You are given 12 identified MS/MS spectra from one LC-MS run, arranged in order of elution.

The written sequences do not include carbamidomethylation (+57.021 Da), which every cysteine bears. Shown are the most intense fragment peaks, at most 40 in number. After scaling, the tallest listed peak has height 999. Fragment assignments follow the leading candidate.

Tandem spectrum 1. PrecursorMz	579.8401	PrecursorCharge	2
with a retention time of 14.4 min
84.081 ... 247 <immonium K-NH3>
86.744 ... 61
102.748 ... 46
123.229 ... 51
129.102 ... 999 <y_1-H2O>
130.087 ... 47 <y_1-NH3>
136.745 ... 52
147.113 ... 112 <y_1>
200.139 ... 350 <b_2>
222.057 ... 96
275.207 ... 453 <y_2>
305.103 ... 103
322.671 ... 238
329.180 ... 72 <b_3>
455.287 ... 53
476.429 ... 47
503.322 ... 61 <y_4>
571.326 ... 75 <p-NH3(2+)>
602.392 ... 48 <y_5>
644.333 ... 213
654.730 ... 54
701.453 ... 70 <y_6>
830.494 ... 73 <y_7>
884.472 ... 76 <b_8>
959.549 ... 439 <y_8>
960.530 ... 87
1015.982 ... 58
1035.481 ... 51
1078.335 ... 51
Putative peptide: AKEEVVIDKK - 0.99
Mods: none; Molecular formula: C51H91N13O17; Precursor error: +0.1 ppm; Bonds covered: 7 of 9; Protein's organism: Psylliodes chrysocephalus

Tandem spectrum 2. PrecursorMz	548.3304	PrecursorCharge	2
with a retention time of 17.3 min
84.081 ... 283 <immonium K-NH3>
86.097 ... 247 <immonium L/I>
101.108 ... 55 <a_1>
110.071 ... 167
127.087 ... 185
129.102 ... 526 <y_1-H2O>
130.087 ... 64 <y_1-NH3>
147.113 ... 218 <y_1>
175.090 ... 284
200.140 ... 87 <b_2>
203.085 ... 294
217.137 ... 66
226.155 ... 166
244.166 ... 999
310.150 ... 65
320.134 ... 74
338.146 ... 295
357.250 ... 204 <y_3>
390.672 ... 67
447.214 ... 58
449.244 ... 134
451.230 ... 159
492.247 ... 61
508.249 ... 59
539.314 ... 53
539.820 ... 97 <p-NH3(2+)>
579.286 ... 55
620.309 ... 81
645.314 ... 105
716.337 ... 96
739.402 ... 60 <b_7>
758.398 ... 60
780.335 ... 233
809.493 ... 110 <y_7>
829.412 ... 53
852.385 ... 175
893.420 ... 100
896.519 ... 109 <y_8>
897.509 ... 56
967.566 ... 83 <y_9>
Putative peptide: KASPNLQPLK - 0.95
Mods: none; Molecular formula: C49H86N14O14; Precursor error: +1.3 ppm; Bonds covered: 5 of 9; Protein's organism: Psylliodes chrysocephalus
Probably co-isolated: AMICQTM[Oxidation]PK, charge 2, m/z 548.25; its peaks: b_2 203.085, y_2 244.166, y_4 492.247, y_5 620.309, y_6 780.335, y_7 893.420

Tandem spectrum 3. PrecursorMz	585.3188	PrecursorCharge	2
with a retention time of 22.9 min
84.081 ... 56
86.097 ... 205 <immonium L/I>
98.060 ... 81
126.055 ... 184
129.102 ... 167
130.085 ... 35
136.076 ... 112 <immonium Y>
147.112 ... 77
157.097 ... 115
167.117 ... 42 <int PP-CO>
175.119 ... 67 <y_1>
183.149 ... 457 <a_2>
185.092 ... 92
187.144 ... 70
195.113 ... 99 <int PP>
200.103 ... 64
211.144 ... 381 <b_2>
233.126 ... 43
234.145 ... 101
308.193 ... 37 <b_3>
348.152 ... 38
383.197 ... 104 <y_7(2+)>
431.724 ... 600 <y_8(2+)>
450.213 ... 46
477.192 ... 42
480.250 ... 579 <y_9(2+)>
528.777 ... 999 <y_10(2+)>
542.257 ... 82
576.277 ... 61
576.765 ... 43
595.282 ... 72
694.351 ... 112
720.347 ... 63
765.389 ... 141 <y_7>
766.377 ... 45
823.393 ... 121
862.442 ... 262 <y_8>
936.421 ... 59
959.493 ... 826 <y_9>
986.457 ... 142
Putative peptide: IPPPPAGTTYR - 0.99
Mods: none; Molecular formula: C54H84N14O15; Precursor error: -0.9 ppm; Bonds covered: 5 of 10; Protein's organism: Psylliodes chrysocephalus

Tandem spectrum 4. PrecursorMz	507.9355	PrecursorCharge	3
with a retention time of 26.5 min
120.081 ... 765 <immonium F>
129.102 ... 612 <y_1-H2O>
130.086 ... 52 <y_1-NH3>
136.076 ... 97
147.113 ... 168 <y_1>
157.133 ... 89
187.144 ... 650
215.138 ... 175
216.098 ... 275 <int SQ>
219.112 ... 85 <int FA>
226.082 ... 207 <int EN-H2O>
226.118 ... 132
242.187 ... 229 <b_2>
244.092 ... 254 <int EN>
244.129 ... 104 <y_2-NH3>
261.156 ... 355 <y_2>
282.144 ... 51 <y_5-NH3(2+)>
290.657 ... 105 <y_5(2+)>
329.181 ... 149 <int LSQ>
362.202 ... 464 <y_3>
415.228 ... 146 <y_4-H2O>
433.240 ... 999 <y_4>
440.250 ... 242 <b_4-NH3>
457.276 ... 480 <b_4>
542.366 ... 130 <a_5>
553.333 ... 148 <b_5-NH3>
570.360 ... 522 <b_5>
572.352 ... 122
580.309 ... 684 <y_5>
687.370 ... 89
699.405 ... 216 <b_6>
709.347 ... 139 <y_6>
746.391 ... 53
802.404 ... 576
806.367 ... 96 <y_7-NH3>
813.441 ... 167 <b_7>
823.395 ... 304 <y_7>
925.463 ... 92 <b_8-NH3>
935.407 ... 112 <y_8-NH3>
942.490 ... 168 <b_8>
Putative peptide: KLSQIENEFATNK - 0.99
Mods: none; Molecular formula: C66H108N18O23; Precursor error: +0.8 ppm; Bonds covered: 10 of 12; Protein's organism: Psylliodes chrysocephalus

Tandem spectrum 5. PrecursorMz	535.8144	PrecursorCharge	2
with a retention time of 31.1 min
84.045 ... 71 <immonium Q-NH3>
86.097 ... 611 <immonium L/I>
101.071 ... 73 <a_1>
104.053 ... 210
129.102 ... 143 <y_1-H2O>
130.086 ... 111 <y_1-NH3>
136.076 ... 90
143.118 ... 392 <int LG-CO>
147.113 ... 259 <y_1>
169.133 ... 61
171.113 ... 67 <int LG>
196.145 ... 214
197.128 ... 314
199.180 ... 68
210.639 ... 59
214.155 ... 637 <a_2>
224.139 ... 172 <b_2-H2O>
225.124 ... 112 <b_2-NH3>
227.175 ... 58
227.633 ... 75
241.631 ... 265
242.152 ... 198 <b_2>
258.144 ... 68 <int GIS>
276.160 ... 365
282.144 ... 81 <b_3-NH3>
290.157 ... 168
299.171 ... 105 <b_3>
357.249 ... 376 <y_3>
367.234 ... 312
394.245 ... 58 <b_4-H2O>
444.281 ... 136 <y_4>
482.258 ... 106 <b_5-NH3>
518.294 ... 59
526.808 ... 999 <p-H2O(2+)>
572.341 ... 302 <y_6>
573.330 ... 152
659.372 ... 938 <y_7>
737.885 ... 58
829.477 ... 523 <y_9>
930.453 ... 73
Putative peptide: QLGISGASPLK - 0.99
Mods: none; Molecular formula: C47H83N13O15; Precursor error: +1.0 ppm; Bonds covered: 7 of 10; Protein's organism: Psylliodes chrysocephalus

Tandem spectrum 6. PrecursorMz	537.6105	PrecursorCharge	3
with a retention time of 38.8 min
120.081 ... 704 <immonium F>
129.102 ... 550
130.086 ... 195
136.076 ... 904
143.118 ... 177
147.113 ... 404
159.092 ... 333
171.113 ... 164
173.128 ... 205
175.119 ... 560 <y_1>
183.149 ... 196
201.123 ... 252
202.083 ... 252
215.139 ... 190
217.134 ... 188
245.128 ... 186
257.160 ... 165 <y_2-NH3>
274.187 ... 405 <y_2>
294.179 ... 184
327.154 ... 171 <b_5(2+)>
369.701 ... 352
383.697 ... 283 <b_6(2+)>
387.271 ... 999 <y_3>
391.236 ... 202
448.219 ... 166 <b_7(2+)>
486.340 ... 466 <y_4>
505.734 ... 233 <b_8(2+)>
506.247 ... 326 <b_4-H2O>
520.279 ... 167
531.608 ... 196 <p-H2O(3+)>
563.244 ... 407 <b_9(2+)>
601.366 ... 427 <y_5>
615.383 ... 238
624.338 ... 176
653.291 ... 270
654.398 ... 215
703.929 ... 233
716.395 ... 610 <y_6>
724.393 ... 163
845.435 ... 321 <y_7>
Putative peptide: [Gln->pyro-Glu]-QFKHELEDDVIVR - 0.99
Mods: cyclisation to pyroglutamate on the N-terminus; Molecular formula: C72H111N19O23; Precursor error: -0.2 ppm; Bonds covered: 8 of 12; Protein's organism: Psylliodes chrysocephalus

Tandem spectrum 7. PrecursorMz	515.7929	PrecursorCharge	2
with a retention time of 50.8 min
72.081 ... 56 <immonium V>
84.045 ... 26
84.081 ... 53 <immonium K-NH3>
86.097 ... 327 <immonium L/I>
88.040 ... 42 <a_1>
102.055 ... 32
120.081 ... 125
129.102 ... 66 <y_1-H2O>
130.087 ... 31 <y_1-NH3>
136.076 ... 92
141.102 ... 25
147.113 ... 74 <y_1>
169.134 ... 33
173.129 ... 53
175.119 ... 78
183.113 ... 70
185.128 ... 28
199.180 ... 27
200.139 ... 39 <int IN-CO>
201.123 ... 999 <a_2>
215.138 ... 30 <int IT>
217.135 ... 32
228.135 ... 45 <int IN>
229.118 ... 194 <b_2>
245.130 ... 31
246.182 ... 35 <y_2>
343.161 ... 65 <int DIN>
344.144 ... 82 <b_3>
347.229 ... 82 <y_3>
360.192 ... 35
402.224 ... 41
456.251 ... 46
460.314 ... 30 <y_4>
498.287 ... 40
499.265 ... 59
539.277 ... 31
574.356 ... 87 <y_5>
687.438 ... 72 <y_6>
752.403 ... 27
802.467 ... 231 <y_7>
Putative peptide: DLDINITVK - 0.99
Mods: none; Molecular formula: C45H79N11O16; Precursor error: +0.6 ppm; Bonds covered: 7 of 8; Protein's organism: Psylliodes chrysocephalus

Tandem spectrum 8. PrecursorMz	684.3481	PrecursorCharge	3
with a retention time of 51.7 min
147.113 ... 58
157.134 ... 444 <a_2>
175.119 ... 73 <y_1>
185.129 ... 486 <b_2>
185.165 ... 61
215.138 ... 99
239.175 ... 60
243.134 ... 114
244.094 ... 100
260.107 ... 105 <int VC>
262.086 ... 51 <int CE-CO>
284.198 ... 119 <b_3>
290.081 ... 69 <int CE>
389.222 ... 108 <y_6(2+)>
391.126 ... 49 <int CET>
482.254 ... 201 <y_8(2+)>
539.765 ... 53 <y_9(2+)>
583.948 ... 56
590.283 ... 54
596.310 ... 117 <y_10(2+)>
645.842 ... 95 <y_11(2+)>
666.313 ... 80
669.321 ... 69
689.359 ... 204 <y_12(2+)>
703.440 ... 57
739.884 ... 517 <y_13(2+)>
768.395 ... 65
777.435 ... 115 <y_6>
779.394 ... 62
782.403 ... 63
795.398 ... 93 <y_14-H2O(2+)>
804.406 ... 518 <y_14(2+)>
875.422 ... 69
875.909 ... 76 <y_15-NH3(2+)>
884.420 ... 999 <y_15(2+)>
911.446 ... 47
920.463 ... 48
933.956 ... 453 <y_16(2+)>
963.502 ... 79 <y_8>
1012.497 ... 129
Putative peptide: ALVCETSVLDADEGIRFR - 0.99
Mods: only the fixed ones; Molecular formula: C87H143N25O30S; Precursor error: +3.5 ppm; Bonds covered: 11 of 17; Protein's organism: Psylliodes chrysocephalus
Probably co-isolated: ELITELTTEYR, charge 2, m/z 684.36; its peaks: b_2 243.134, y_5 669.321, y_6 782.403, y_7 911.446, y_8 1012.497

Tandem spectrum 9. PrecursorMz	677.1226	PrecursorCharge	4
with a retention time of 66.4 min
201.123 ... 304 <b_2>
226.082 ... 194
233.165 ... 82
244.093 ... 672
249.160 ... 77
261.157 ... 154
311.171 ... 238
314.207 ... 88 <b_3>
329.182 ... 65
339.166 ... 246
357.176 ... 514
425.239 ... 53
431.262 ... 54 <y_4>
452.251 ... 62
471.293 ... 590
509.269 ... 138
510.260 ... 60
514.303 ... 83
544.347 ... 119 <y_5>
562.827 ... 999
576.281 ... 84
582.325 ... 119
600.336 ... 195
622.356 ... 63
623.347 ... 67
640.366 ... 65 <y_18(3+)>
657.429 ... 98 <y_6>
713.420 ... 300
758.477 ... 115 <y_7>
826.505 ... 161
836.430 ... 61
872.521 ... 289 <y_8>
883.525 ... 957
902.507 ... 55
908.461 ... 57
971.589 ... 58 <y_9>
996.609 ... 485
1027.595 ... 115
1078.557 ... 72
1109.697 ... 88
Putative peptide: SIIFDNPHPIVAQTSNVNTILNAVK - 0.90
Mods: none; Molecular formula: C121H197N33O37; Precursor error: +2.4 ppm; Bonds covered: 9 of 24; Protein's organism: Psylliodes chrysocephalus
Probably co-isolated: ENILGLIEPINK, charge 2, m/z 676.89; its peaks: b_2 244.093, y_2 261.157, b_3 357.176, y_4 471.293, y_5 600.336, y_6 713.420, y_7 826.505, y_8 883.525, y_9 996.609, y_10 1109.697

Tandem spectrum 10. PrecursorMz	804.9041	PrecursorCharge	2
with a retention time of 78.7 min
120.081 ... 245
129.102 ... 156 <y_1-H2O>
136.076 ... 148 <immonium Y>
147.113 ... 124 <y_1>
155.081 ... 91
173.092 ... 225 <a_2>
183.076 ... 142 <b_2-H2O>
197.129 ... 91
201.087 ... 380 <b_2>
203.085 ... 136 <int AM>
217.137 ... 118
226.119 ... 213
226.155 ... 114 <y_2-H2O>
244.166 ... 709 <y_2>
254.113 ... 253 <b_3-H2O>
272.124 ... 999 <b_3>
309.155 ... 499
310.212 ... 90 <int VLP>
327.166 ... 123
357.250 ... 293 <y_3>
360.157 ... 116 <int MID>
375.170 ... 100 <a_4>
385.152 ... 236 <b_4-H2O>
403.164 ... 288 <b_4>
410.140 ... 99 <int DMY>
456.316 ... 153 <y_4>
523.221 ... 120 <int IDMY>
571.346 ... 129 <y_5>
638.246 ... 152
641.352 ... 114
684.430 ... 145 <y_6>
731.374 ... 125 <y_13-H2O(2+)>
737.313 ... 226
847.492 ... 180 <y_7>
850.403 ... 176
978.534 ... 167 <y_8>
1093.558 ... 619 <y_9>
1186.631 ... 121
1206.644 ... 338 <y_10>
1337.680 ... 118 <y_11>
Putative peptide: EAAMIDMYLDVLPK - 0.99
Mods: none; Molecular formula: C72H117N15O22S2; Precursor error: -0.2 ppm; Bonds covered: 12 of 13; Protein's organism: Psylliodes chrysocephalus

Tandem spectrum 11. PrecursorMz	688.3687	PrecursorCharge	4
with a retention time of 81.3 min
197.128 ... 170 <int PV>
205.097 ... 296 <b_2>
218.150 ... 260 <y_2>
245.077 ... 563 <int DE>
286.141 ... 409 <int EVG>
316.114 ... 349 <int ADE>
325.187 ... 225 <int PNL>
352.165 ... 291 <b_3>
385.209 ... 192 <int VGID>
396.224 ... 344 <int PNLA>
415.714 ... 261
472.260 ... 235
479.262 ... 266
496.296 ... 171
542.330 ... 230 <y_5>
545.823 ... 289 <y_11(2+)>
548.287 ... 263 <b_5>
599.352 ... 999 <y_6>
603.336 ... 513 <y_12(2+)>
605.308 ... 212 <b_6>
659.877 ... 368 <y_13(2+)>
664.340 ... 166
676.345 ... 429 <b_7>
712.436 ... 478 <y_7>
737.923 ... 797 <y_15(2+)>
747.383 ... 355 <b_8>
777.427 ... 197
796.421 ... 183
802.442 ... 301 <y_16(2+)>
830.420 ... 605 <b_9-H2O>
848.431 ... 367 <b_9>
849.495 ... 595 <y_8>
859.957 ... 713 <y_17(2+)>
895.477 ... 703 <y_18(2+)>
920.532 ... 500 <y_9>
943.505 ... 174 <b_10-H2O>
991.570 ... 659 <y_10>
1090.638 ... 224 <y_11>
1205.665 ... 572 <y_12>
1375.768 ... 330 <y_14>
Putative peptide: FGFPVGAATLADEVGIDVAAHIGPNLAK - 0.99
Mods: none; Molecular formula: C126H196N32O37; Precursor error: +0.6 ppm; Bonds covered: 22 of 27; Protein's organism: Psylliodes chrysocephalus

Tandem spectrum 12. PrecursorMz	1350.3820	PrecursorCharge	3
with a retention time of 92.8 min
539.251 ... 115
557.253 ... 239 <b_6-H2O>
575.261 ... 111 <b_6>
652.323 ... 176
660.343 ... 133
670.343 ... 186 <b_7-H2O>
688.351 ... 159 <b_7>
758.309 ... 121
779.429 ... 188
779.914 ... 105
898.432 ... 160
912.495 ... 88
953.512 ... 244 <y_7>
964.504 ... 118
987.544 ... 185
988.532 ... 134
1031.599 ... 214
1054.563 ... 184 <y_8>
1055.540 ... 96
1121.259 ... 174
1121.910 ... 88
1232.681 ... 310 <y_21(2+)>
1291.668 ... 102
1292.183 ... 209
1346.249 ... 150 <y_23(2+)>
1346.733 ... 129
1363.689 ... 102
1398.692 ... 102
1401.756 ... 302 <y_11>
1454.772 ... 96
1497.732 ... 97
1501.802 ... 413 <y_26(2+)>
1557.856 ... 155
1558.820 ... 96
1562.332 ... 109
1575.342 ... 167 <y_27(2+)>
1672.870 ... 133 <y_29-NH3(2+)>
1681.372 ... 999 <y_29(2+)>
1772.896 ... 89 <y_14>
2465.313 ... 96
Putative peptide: ESSTLGLPDFPVDNLPLAALILEQNPHLTPYEIIYR - 0.90
Mods: none; Molecular formula: C187H290N44O56; Precursor error: +1.1 ppm; Bonds covered: 10 of 35; Protein's organism: Psylliodes chrysocephalus

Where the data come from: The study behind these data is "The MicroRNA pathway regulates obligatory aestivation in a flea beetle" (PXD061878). The biological material was derived from Psylliodes chrysocephalus. Conditions of this sample: material: whole body, adult females (pool of 4). enzyme=trypsin. Measured on Q Exactive (HCD).